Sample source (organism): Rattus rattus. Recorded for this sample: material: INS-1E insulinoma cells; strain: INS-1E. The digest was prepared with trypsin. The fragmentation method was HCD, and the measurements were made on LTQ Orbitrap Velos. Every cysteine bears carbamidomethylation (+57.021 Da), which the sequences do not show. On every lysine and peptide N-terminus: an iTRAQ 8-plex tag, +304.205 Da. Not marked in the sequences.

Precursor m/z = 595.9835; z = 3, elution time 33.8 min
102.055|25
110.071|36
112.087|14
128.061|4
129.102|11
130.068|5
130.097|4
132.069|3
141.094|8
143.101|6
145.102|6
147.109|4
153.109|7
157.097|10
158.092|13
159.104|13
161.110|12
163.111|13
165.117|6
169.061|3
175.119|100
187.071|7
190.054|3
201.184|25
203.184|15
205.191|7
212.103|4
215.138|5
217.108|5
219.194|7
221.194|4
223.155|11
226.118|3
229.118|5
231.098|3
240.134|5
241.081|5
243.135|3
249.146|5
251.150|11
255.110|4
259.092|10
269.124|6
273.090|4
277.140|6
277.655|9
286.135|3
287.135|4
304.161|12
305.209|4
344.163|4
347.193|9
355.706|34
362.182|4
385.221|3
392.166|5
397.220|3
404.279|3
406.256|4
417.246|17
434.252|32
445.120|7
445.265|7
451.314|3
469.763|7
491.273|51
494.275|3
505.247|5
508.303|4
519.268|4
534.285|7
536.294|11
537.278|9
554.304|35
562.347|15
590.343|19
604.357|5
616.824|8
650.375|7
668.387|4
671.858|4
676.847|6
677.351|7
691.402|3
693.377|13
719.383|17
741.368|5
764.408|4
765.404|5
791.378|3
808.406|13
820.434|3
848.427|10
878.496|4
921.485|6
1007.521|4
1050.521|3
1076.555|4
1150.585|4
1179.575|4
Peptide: EGVEEIDRHIER, 99%
Elemental formula: C68[13C]7H124N23[15N]O26 | Theoretical neutral mass: 1784.9324 Da | Mass error: -2.1 ppm | Matched intensity: 67% | Bonds covered: 10 of 11 | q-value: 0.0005 | Neutral mass: 1784.929 Da | Residues whose order the peaks leave open: I6-D7
Marked peaks: 175.119 y1 | 304.161 y2 | 417.246 y3 | 554.304 y4 | 277.655 y4^2 | 355.706 y5^2 | 469.763 y7^2 | 534.285 y8^2 | 676.847 y11^2 | 434.252 b1 | 491.273 b2 | 590.343 b3 | 719.383 b4 | 848.427 b5 | 616.824 b8^2 | 158.092 y1-NH3 | 287.135 y2-NH3 | 536.294 y4-H2O | 537.278 y4-NH3 | 693.377 y5-NH3 | 347.193 y5-NH3^2 | 808.406 y6-NH3 | 921.485 y7-NH3 | 1050.521 y8-NH3 | 1179.575 y9-NH3 | 406.256 a1 | 562.347 a3 | 820.434 a5 | 129.102 internal GV-CO | 157.097 internal GV | 215.138 internal EI-CO | 223.155 internal HI-CO | 229.118 internal VE | 231.098 internal EE-CO | 241.081 internal EE-H2O | 243.135 internal EI | 251.150 internal HI | 259.092 internal EE | 286.135 internal GVE | 385.221 internal IDR | 102.055 imm E | 110.071 imm H | 112.087 imm R-NH3 | 305.209 cleaved tag | 677.351 y11^2 isotope